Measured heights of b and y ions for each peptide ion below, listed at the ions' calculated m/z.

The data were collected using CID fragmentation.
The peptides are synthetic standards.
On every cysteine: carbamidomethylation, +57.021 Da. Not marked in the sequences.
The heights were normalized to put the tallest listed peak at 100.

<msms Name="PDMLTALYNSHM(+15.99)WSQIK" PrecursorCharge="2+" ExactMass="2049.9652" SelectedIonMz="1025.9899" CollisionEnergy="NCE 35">
<mz_values>1791.783 1663.724 1594.768 1576.692 1493.721 1422.683 1390.613 1309.599 1243.578 1146.536 1106.519 1032.493 977.464 952.937 945.461 919.950 905.444 896.395 854.430 808.402 797.888 747.364 742.380 661.367 629.296 558.259 475.287 457.212 344.127</mz_values>
<intensity_values>6 6 18 18 29 47 18 100 29 71 6 12 6 35 35 88 24 35 6 29 6 6 29 35 29 12 24 12 18</intensity_values>
<annotation>"b15" "b14" "y13" "b13" "y12" "y11" "b12" "y10" "b11" "y9" "b10" "y8" "y16++" "b16++" "y7" "y15++" "b8" "b15++" "y14++" "y6" "y13++" "y12++" "b7" "y5" "b6" "b5" "y4" "b4" "b3"</annotation>
</msms>

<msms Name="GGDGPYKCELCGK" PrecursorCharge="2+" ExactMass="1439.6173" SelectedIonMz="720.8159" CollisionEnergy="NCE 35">
<mz_values>1294.519 1237.498 1154.533 1077.467 1057.480 964.383 894.417 835.340 766.322 692.305 675.310 663.794 647.763 606.292 577.770 547.215 529.244 477.249 447.712 364.165</mz_values>
<intensity_values>3 8 3 10 3 7 10 2 19 5 11 7 2 100 10 4 5 8 1 10</intensity_values>
<annotation>"b12" "b11" "y9" "b10" "y8" "b9" "y7" "b8" "y6" "y12++" "b7" "y11++" "b12++" "y5" "y9++" "b6" "y8++" "y4" "y7++" "y3"</annotation>
</msms>

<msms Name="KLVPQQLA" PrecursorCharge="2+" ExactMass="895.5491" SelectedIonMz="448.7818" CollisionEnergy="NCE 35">
<mz_values>807.509 694.425 655.377 566.366 556.309 438.307 404.258 347.716 341.255 331.198 242.186 203.139</mz_values>
<intensity_values>2 9 6 3 100 1 33 4 85 2 3 2</intensity_values>
<annotation>"b7" "b6" "y6" "b5" "y5" "b4" "b7++" "b6++" "b3" "y3" "b2" "y2"</annotation>
</msms>

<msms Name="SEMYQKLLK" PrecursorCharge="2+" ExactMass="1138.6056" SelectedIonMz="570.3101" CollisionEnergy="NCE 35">
<mz_values>993.507 923.538 880.423 792.498 767.339 639.244 629.434 526.794 511.186 501.376 462.273 396.753 373.281 348.122 260.197 217.082</mz_values>
<intensity_values>27 46 17 50 4 4 22 8 4 12 100 3 9 8 7 19</intensity_values>
<annotation>"b8" "y7" "b7" "y6" "b6" "b5" "y5" "y8++" "b4" "y4" "y7++" "y6++" "y3" "b3" "y2" "b2"</annotation>
</msms>

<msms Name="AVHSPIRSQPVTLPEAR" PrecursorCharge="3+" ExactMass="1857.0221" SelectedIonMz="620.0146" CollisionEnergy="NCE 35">
<mz_values>976.532 882.504 844.466 806.944 785.452 775.936 732.420 693.896 686.383 637.354 605.341 586.830 585.336 549.301 537.296 505.785 488.770 472.251 441.756 395.204 308.172 246.632 246.156</mz_values>
<intensity_values>8 12 23 20 3 100 75 5 18 7 3 13 8 2 5 2 20 10 13 15 13 3 18</intensity_values>
<annotation>"b9" "y8" "y15++" "b15++" "y7" "y14++" "y13++" "b13++" "y6" "b12++" "b6" "b11++" "y5" "y10++" "b10++" "y9++" "b9++" "y4" "y8++" "b4" "b3" "b5++" "y2"</annotation>
</msms>

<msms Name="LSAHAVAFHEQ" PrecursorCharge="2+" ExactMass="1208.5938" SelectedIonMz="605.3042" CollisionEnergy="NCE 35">
<mz_values>1063.532 1009.485 938.448 934.489 801.389 797.430 730.352 650.362 631.283 579.325 560.246 548.762 532.270 505.246 480.257 469.728 467.748 413.178 409.219 401.198 399.219 290.166 276.119 240.632 201.123</mz_values>
<intensity_values>14 3 9 28 58 23 49 16 41 28 21 24 100 34 26 57 23 23 16 2 1 1 4 4 1</intensity_values>
<annotation>"b10" "y9" "y8" "b9" "y7" "b8" "y6" "b7" "y5" "b6" "y4" "y10++" "b10++" "y9++" "b5" "y8++" "b9++" "y3" "b4" "y7++" "b8++" "b6++" "y2" "b5++" "b2"</annotation>
</msms>

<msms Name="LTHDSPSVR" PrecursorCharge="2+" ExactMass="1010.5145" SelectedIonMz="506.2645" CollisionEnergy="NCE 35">
<mz_values>797.390 660.331 554.257 545.304 467.225 458.272 449.723 399.199 352.198 215.139 175.119</mz_values>
<intensity_values>5 16 3 12 18 7 11 100 4 1 1</intensity_values>
<annotation>"y7" "y6" "b5" "y5" "b4" "y4" "y8++" "y7++" "b3" "b2" "y1"</annotation>
</msms>

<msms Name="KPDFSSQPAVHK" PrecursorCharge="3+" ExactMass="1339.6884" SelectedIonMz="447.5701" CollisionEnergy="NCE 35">
<mz_values>790.373 679.389 662.314 606.804 597.799 575.282 558.278 551.330 529.269 500.764 488.250 479.735 454.277 427.230 395.690 383.240 341.182 340.198 331.661 284.172 276.169 226.155 147.113</mz_values>
<intensity_values>13 9 18 24 11 14 7 100 1 3 3 2 4 3 8 6 2 4 8 2 25 4 2</intensity_values>
<annotation>"b7" "y6" "b6" "y11++" "b11++" "b5" "y10++" "y5" "b10++" "y9++" "b4" "b9++" "y4" "y8++" "b7++" "y3" "b3" "y6++" "b6++" "y2" "y5++" "b2" "y1"</annotation>
</msms>

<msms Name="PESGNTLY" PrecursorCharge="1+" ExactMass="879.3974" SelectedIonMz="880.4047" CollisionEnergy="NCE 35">
<mz_values>783.352 699.331 654.309 586.247 567.277 510.256 485.199 371.156 314.135</mz_values>
<intensity_values>5 100 27 14 9 3 47 6 11</intensity_values>
<annotation>"y7" "b7" "y6" "b6" "y5" "y4" "b5" "b4" "b3"</annotation>
</msms>

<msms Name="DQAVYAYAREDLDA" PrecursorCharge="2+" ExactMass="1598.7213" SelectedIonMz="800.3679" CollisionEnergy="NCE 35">
<mz_values>1395.654 1356.643 1285.606 1282.570 1186.537 1167.543 1038.500 1023.474 952.437 882.399 811.362 789.374 755.844 742.854 718.337 698.331 678.825 648.299 643.307 641.789 584.275 577.262 562.235 519.754 433.193 414.198 318.166 315.130 244.093</mz_values>
<intensity_values>13 6 8 16 62 7 19 30 32 18 10 15 100 6 22 83 2 28 2 21 4 13 6 2 2 24 2 20 8</intensity_values>
<annotation>"b12" "y12" "y11" "b11" "y10" "b10" "b9" "y9" "y8" "b8" "b7" "y7" "b13++" "y13++" "y6" "b12++" "y12++" "b6" "y11++" "b11++" "b10++" "b5" "y5" "b9++" "y4" "b4" "y3" "b3" "b2"</annotation>
</msms>

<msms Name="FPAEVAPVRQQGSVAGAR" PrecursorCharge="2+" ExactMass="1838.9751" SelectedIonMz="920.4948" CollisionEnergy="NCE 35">
<mz_values>1665.871 1595.861 1594.834 1537.812 1466.775 1367.707 1296.713 1280.675 1225.676 1223.653 1095.595 1029.555 967.536 873.454 846.961 833.439 811.435 798.434 769.410 762.916 745.395 733.891 698.394 684.357 648.860 640.841 617.337 615.314 613.342 612.330 560.315 544.277 515.281 473.283 445.208 374.215 316.166 303.178</mz_values>
<intensity_values>31 2 2 10 12 5 5 38 7 12 10 2 14 40 29 7 5 40 5 38 17 7 100 5 21 7 17 12 19 2 7 12 2 7 12 7 2 2</intensity_values>
<annotation>"b17" "y16" "b16" "b15" "b14" "b13" "y13" "b12" "y12" "b11" "b10" "y10" "b9" "y9" "y17++" "b17++" "b8" "y16++" "b15++" "y15++" "y8" "b14++" "y14++" "b13++" "y13++" "b12++" "y7" "b6" "y12++" "b11++" "y6" "b5" "y10++" "y5" "b4" "y4" "b3" "y3"</annotation>
</msms>

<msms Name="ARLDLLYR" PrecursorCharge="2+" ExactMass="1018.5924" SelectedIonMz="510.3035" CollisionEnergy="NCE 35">
<mz_values>845.488 792.461 682.425 679.377 569.341 564.350 474.785 456.257 451.266 341.716 341.230 338.182 228.146 175.119</mz_values>
<intensity_values>33 36 42 20 13 100 5 88 10 2 3 10 9 17</intensity_values>
<annotation>"b7" "y6" "b6" "y5" "b5" "y4" "y7++" "b4" "y3" "b6++" "b3" "y2" "b2" "y1"</annotation>
</msms>